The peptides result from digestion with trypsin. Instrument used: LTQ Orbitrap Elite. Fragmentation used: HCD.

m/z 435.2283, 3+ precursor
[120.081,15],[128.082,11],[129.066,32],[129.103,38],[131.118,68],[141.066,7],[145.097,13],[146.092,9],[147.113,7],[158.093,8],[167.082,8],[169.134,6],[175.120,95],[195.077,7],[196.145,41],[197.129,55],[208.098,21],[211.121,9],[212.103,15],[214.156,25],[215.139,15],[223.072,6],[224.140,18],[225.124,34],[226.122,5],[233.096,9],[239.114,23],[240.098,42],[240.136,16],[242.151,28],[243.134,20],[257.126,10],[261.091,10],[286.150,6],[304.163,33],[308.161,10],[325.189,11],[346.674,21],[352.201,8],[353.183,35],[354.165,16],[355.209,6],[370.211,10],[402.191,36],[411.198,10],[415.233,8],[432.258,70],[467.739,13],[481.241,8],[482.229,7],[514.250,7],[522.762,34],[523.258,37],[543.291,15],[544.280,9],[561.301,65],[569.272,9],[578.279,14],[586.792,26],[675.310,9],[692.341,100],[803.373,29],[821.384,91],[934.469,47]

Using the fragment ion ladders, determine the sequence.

The precursor at m/z 435.2283, charge 3+, has a neutral mass of 1302.663 Da.

y ions in order from the C-terminus, measured from water plus a proton (19.018):
y1 175.120: +156.102 = R
y2 304.163: +129.043 = E
y3 432.258: +128.095 = K
y4 561.301: +129.043 = E
y5 692.341: +131.040 = M
y6 821.384: +129.043 = tentatively E
y7 934.469: +113.085 = L/I
MH+ - last y ion: 369.20 = a gap (residues unknown)

Stepping through the b ions from the N-terminus, beginning from a proton (1.007):
b2 242.151: +241.144 = a gap, perhaps L/I + Q
b3 370.211: +128.060 = Q

These singly charged ions give only part of the sequence: <gap 241.144>QL<gap 129.043>MEKER. Mass does not tell L from I, so L stands for either.

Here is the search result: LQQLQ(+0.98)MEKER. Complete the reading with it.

241.144 = LQ (calculated 241.143)
129.043 = Q(+0.98) (calculated 129.043)
The peptide's calculated mass is 1302.660 Da.

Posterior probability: 99%
Peaks accounted for:
- y5, 692.341
- y1, 175.120
- y6, 821.384
- y3, 432.258
- y4, 561.301
- y7, 934.469
- y8-17^2, 523.258
- y6-18^2, 402.191
- b3-17, 353.183
- b2-17, 225.124
- y8-18^2, 522.762
- y2, 304.163
- y6-18, 803.373
- b2, 242.151
- y9-18^2, 586.792
- a2, 214.156
- y5^2, 346.674
- internal LQ(+0.98), 243.134
- b2-18, 224.140
- y4-18, 543.291
- internal LQ(+0.98)-28, 215.139
- y7^2, 467.739
- internal Q(+0.98)M, 261.091
- internal QQ, 257.126
- y6^2, 411.198
- b3, 370.211
- internal Q(+0.98)M-28, 233.096
- y5-17, 675.310
- y3-17, 415.233
- y1-17, 158.093
- b3-18, 352.201
- y2-18, 286.150